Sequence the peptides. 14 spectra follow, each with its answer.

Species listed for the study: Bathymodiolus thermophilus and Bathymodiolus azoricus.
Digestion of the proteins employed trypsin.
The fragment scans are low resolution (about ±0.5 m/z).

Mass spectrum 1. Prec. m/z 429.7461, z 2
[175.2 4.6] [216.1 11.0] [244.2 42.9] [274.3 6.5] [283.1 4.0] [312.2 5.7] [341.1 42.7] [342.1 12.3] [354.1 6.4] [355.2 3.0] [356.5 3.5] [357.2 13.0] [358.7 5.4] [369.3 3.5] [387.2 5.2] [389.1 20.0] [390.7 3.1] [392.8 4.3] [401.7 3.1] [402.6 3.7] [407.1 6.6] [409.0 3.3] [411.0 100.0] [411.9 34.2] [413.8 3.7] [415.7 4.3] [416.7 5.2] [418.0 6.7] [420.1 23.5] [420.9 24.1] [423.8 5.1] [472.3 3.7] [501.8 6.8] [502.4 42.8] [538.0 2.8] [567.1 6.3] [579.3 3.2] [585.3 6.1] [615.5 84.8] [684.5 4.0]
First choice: GWLDIVR, 0.99
Elemental formula: C40H63N11O10
Precursor error: +2.0 ppm
Labelled peaks: 175.2 (y(1)), 216.1 (a(2)), 244.2 (b(2)), 274.3 (y(2)), 357.2 (b(3)), 369.3 (y(3)-H2O), 387.2 (y(3)), 420.9 (precursor-H2O^2), 472.3 (b(4)), 502.4 (y(4)), 585.3 (b(5)), 615.5 (y(5)), 684.5 (b(6))

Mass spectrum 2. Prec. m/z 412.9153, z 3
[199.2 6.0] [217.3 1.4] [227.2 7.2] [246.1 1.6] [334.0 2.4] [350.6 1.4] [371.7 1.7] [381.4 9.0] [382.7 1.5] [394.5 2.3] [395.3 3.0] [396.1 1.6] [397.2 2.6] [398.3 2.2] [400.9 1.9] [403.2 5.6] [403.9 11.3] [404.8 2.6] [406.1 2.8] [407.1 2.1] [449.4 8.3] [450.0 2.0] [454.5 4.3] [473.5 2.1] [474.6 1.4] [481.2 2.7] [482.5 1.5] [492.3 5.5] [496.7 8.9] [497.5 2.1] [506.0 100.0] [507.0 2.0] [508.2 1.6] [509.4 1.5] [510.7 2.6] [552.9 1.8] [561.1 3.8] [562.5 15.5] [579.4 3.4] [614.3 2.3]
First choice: ILLGLIASDHGK, 0.99
Elemental formula: C56H97N15O16
Precursor error: +0.2 ppm
Labelled peaks: 227.2 (b(2)), 397.2 (b(4)), 449.4 (y(9)^2), 496.7 (y(10)-H2O^2), 506.0 (y(10)^2), 562.5 (y(11)^2), 614.3 (y(6))

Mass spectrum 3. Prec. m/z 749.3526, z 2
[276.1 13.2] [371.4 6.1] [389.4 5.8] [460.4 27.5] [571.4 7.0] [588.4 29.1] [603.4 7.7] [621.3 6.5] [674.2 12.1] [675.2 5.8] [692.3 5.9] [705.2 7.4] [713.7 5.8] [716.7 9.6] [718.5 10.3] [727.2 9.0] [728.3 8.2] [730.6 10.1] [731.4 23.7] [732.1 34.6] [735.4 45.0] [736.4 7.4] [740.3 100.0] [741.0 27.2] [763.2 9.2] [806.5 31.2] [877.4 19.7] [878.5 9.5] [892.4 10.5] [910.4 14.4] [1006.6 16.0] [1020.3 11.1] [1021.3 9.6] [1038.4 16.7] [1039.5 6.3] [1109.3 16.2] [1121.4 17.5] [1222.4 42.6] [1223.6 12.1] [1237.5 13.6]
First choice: FQTDEAAFQAQNK, 0.99
Elemental formula: C65H96N18O23
Precursor error: +0.7 ppm
Labelled peaks: 276.1 (b(2)), 371.4 (y(3)-H2O), 389.4 (y(3)), 460.4 (y(4)), 571.4 (y(5)-NH3), 588.4 (y(5)), 603.4 (b(5)-H2O), 621.3 (b(5)), 674.2 (b(6)-H2O), 692.3 (b(6)), 718.5 (y(6)-NH3), 735.4 (y(6)), 736.4 (y(6) 13C), 740.3 (precursor-H2O^2), 763.2 (b(7)), 806.5 (y(7)), 877.4 (y(8)), 878.5 (y(8) 13C), 892.4 (b(8)-H2O), 910.4 (b(8)), 1006.6 (y(9)), 1020.3 (b(9)-H2O), 1038.4 (b(9)), 1039.5 (b(9) 13C), 1109.3 (b(10)), 1121.4 (y(10)), 1222.4 (y(11)), 1223.6 (y(11) 13C), 1237.5 (b(11))

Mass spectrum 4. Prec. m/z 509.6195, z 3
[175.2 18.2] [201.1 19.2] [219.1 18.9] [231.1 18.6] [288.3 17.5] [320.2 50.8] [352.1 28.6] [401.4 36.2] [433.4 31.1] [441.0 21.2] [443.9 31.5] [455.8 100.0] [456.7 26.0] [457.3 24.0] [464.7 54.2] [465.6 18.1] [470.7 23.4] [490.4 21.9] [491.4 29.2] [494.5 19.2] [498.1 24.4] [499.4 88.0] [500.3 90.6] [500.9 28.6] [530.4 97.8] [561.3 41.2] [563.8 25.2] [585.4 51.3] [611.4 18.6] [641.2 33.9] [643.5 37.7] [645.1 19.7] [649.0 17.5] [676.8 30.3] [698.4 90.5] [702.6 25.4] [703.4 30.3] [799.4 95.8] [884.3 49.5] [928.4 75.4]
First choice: VLDLAEDQLELIR, 0.99
Elemental formula: C67H115N17O23
Precursor error: +1.0 ppm
Labelled peaks: 175.2 (y(1)), 288.3 (y(2)), 401.4 (y(3)), 443.9 (y(7)^2), 490.4 (b(9)-H2O^2), 499.4 (b(9)^2), 530.4 (y(4)), 563.8 (b(10)^2), 611.4 (b(11)-H2O^2), 641.2 (b(6)), 643.5 (y(5)), 649.0 (y(11)-H2O^2), 676.8 (b(12)^2), 884.3 (b(8))

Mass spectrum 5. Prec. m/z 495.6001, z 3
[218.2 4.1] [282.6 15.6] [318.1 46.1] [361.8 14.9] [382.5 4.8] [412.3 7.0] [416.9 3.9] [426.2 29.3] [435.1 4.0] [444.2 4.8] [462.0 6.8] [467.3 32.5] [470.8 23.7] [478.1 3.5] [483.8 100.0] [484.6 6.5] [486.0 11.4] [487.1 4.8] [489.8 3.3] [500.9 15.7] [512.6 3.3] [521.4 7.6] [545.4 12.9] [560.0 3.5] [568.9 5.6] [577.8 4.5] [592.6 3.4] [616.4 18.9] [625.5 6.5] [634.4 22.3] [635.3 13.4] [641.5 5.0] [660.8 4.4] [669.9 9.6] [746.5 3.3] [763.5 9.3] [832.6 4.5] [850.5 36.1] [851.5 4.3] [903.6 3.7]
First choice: HSQNPASFATILAK, 0.99
Elemental formula: C66H105N19O20
Precursor error: +0.1 ppm
Labelled peaks: 218.2 (y(2)), 282.6 (b(5)^2), 318.1 (b(6)^2), 361.8 (b(7)^2), 382.5 (y(7)^2), 416.9 (y(8)-H2O^2), 426.2 (b(8)-H2O^2 or y(8)^2), 435.1 (b(8)^2), 467.3 (b(4)), 470.8 (b(9)^2), 500.9 (y(10)-H2O^2), 521.4 (b(10)^2), 545.4 (y(5)), 568.9 (b(11)-H2O^2), 577.8 (b(11)^2), 616.4 (y(6)), 634.4 (b(12)^2), 669.9 (b(13)^2), 763.5 (y(7)), 850.5 (y(8))

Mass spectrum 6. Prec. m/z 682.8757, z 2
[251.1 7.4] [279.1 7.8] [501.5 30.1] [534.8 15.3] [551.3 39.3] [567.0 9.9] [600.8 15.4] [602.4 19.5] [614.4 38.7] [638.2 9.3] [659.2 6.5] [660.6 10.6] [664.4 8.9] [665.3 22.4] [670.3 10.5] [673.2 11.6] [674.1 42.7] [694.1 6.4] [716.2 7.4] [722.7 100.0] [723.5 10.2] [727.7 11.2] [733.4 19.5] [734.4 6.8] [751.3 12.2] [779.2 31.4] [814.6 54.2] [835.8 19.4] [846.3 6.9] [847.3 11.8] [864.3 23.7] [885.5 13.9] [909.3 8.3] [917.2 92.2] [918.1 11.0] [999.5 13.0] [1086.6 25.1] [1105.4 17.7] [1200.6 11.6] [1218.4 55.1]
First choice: DYSNASIIQIIK, 0.99
Elemental formula: C61H101N15O20
Precursor error: +1.5 ppm
Labelled peaks: 251.1 (a(2)), 279.1 (b(2)), 501.5 (y(4)), 534.8 (y(10)-H2O^2), 551.3 (b(5)), 614.4 (y(5)), 638.2 (b(6)), 674.1 (precursor-H2O^2), 727.7 (y(6)), 733.4 (b(7)-H2O), 751.3 (b(7)), 814.6 (y(7)), 846.3 (b(8)-H2O), 847.3 (b(8)-NH3), 864.3 (b(8)), 885.5 (y(8)), 999.5 (y(9)), 1086.6 (y(10)), 1105.4 (b(10)), 1200.6 (b(11)-H2O), 1218.4 (b(11))

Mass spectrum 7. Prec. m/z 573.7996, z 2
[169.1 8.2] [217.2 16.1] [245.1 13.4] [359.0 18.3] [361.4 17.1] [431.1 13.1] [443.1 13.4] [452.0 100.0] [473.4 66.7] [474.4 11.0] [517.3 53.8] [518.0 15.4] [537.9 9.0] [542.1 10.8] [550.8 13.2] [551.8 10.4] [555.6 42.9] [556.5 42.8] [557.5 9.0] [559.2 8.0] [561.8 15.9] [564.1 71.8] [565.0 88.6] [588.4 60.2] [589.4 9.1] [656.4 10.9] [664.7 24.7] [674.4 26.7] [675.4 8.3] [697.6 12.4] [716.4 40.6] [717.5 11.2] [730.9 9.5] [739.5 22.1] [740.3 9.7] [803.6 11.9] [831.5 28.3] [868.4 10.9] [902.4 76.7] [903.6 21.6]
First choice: IMADKDGGIAR, 0.99
Elemental formula: C47H83N15O16S
Precursor error: -1.4 ppm
Labelled peaks: 217.2 (a(2)), 245.1 (b(2)), 359.0 (y(3) or y(7)^2), 431.1 (b(4)), 452.0 (y(9)^2), 473.4 (y(5)), 474.4 (y(5) 13C), 517.3 (y(10)^2), 542.1 (b(5)-NH3), 559.2 (b(5)), 565.0 (precursor-H2O^2), 588.4 (y(6)), 589.4 (y(6) 13C), 674.4 (b(6)), 675.4 (b(6) 13C), 716.4 (y(7)), 717.5 (y(7) 13C), 831.5 (y(8)), 902.4 (y(9)), 903.6 (y(9) 13C)

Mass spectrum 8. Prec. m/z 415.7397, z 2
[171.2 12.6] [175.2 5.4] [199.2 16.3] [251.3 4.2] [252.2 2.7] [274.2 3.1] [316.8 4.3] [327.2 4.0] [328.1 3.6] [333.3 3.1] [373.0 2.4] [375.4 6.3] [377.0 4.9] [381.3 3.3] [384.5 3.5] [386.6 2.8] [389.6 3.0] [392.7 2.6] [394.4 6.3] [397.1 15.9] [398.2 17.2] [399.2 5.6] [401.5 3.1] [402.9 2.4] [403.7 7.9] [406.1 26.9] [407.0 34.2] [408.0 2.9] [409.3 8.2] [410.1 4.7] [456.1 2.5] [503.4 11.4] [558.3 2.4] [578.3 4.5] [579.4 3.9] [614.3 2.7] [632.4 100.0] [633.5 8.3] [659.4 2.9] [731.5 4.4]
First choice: VVEQTVR, 0.99
Elemental formula: C35H63N11O12
Precursor error: -1.1 ppm
Labelled peaks: 171.2 (a(2)), 175.2 (y(1)), 199.2 (b(2)), 274.2 (y(2)), 316.8 (y(5)^2), 375.4 (y(3)), 407.0 (precursor-H2O^2), 503.4 (y(4)), 614.3 (y(5)-H2O), 632.4 (y(5)), 633.5 (y(5) 13C), 731.5 (y(6))

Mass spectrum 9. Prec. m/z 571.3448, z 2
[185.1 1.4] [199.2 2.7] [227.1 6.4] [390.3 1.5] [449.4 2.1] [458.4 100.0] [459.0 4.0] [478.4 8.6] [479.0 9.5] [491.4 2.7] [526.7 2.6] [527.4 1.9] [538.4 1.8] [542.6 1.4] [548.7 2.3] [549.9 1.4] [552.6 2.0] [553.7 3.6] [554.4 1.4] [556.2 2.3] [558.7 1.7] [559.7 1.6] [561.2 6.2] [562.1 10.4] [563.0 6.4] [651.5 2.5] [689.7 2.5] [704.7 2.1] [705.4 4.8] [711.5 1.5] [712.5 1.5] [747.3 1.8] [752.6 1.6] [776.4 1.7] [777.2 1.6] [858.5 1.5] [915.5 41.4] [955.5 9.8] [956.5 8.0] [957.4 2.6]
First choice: LLPITITQDK, 0.99
Elemental formula: C52H92N12O16
Precursor error: -0.3 ppm
Labelled peaks: 199.2 (a(2)), 227.1 (b(2)), 449.4 (y(8)-H2O^2), 458.4 (y(8)^2), 491.4 (y(4)), 562.1 (precursor-H2O^2), 651.5 (b(6)), 705.4 (y(6)), 915.5 (y(8))

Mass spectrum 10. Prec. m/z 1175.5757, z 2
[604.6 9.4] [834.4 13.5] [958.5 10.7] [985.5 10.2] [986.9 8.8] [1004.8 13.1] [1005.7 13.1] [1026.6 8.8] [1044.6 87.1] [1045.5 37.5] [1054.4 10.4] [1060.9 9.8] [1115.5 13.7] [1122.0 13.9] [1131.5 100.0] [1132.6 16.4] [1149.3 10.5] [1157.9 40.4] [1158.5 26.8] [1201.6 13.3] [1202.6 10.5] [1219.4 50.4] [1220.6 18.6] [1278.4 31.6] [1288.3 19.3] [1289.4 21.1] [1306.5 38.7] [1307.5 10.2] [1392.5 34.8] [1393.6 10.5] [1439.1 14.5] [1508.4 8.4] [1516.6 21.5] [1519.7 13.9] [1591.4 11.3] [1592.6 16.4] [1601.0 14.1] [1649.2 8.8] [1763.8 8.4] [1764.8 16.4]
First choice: VIESASGDAQNFSPLTETELNK, 0.90
Elemental formula: C100H160N26O39
Precursor error: +1.4 ppm
Labelled peaks: 834.4 (y(7)), 958.5 (b(10)), 1004.8 (y(19)^2), 1044.6 (y(9)), 1045.5 (y(9) 13C), 1054.4 (b(11)-H2O), 1131.5 (y(10)), 1132.6 (y(10) 13C), 1219.4 (b(12)), 1220.6 (b(12) 13C), 1278.4 (y(11)), 1289.4 (b(13)-NH3), 1306.5 (b(13)), 1307.5 (b(13) 13C), 1392.5 (y(12)), 1393.6 (y(12) 13C), 1516.6 (b(15)), 1763.8 (y(16))

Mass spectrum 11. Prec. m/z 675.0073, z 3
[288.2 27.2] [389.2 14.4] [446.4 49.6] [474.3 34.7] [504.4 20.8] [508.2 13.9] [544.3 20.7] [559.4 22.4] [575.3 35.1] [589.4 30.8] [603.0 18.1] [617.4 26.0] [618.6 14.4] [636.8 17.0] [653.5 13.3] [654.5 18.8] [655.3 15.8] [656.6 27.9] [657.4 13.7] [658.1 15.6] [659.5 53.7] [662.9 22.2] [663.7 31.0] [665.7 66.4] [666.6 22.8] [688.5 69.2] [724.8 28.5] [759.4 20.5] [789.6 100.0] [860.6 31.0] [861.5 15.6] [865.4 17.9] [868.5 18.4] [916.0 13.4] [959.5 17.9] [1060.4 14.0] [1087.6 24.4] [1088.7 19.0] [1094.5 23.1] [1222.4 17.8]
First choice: IQSTNNEAYSNIIEGTLR, 0.99
Elemental formula: C85H139N25O32
Precursor error: -0.9 ppm
Labelled peaks: 288.2 (y(2)), 389.2 (y(3)), 446.4 (y(4)), 544.3 (b(5)), 575.3 (y(5)), 603.0 (b(11)-H2O^2), 659.5 (b(12)-H2O^2), 688.5 (y(6)), 724.8 (b(13)^2), 759.4 (a(7)), 789.6 (b(14)^2), 868.5 (b(16)^2), 916.0 (b(17)-H2O^2)

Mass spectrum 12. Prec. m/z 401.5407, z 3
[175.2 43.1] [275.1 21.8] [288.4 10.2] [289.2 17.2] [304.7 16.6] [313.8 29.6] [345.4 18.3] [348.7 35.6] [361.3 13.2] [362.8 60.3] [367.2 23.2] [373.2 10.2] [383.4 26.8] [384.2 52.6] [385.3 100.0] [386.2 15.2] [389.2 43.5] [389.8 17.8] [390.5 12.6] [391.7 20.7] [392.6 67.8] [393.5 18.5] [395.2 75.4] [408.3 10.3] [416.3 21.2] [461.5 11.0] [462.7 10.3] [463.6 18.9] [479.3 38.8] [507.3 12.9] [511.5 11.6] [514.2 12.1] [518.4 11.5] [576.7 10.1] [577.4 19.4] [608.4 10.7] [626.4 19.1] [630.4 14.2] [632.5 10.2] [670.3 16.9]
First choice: GKEVYFASSSK, 0.90
Elemental formula: C54H83N13O18
Precursor error: +2.0 ppm
Labelled peaks: 289.2 (b(5)^2), 313.8 (y(6)^2), 362.8 (b(6)^2), 395.2 (y(7)^2), 408.3 (y(4)), 479.3 (y(5)), 577.4 (b(5)), 626.4 (y(6))

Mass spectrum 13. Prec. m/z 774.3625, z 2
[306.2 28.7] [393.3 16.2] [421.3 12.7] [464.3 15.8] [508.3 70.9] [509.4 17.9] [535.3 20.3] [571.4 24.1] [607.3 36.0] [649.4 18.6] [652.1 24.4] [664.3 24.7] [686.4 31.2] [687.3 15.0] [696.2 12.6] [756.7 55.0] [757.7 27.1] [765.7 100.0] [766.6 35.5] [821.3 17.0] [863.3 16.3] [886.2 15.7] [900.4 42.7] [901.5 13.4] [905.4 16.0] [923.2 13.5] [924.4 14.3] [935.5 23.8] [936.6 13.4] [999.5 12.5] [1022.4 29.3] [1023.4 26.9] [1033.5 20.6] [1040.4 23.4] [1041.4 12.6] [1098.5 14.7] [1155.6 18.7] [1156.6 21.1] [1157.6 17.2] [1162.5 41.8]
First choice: GTSFGYNTLVSDMR, 0.99
Elemental formula: C66H102N18O23S
Precursor error: +1.2 ppm
Labelled peaks: 306.2 (y(2)), 393.3 (b(4)), 421.3 (y(3)), 508.3 (y(4)), 509.4 (y(4) 13C), 607.3 (y(5)), 652.1 (y(11)^2), 686.4 (y(12)-H2O^2), 765.7 (precursor-H2O^2), 821.3 (y(7)), 924.4 (b(9)-NH3), 935.5 (y(8)), 936.6 (y(8) 13C), 1098.5 (y(9)), 1155.6 (y(10))

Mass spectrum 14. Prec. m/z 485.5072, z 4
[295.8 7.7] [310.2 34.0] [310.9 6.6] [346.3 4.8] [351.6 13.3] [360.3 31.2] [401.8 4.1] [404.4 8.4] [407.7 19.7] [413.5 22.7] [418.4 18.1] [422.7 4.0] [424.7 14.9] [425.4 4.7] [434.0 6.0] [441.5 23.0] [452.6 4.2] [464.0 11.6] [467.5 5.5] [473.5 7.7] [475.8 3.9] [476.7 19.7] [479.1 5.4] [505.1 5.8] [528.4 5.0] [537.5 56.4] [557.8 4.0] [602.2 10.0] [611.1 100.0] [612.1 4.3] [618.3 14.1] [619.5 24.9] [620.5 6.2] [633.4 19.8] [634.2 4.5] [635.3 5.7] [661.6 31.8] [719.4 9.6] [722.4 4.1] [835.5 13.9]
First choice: DKFNITFFTPAEKPGAR, 0.90
Elemental formula: C90H135N23O25
Precursor error: -0.1 ppm
Labelled peaks: 360.3 (b(6)^2), 404.4 (y(8)-H2O^2), 407.7 (y(11)^3), 413.5 (y(8)^2), 441.5 (y(12)^3), 464.0 (y(9)^2), 505.1 (b(4)), 528.4 (y(5)), 537.5 (y(10)^2), 557.8 (b(9)^2), 611.1 (y(11)^2), 618.3 (b(5)), 661.6 (y(12)^2), 719.4 (b(6))